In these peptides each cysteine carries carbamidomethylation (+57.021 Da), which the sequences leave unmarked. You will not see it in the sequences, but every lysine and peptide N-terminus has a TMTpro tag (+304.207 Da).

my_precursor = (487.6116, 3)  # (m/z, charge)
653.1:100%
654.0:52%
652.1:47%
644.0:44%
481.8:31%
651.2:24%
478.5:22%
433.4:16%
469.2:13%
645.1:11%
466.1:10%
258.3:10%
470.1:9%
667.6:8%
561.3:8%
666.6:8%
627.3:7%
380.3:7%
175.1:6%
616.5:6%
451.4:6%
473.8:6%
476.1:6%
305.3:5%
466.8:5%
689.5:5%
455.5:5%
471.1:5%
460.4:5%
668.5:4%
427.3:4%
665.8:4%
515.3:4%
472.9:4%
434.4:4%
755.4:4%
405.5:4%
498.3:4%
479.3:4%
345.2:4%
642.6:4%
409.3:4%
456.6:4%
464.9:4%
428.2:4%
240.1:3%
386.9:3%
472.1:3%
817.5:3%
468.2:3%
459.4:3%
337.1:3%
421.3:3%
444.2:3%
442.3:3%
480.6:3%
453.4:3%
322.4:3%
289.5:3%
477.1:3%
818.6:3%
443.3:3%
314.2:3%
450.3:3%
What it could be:
1. QQQQEALRR [high]
Modified residues: only the fixed ones; Monoisotopic mass: 1459.8180 Da; Intensity explained: 22%; Bond coverage: 7 of 8; Protein: GRB10-interacting GYF protein 2 (GIGYF2, Q6Y7W6); Residues: 900-908
Marked peaks:
644.0,b8 2+
481.8,precursor-H2O 3+
433.4,b1
258.3,y4 2+ or y6 3+
561.3,b2
175.1,y1
689.5,b3
515.3,y4
434.4,b1 13C
817.5,b4
444.2,y3

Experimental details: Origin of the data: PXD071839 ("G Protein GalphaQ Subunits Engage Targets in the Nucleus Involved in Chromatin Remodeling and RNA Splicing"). The sample is from Homo sapiens. The sample: strain: HEK293A; material: cells; extract: streptavidin pulldown of biotinylated proteins; multiplexed conditions: Galphaq(Q209L)-TurboID, Galphaq(wild type)-TurboID, TurboID-CaaX control. Cleavage enzyme: trypsin. Peptides were fragmented with CID and the spectra were recorded on Orbitrap Fusion. Fragment tolerance: 0.5 m/z.